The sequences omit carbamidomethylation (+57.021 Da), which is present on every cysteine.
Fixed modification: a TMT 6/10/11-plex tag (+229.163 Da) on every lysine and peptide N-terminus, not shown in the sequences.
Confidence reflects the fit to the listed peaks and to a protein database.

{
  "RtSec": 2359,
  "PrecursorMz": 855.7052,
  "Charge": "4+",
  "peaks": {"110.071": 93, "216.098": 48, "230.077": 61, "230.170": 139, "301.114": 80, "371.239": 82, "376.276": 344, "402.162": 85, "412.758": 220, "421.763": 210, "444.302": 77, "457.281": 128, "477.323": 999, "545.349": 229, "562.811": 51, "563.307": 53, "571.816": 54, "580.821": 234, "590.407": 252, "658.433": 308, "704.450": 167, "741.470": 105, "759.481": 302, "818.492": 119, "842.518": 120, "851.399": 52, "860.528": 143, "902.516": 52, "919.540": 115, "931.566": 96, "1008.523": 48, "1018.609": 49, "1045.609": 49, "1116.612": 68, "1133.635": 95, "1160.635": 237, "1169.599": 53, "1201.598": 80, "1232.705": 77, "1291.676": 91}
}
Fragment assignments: none made
Best candidate: no reliable match
Precursor neutral mass: 3418.792 Da

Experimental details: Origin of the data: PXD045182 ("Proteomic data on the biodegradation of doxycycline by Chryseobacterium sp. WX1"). Sampled organism(s): Chryseobacterium sp. P567. Proteins were cut into peptides with trypsin. MS2 spectra: HCD, acquired on Orbitrap Exploris 480.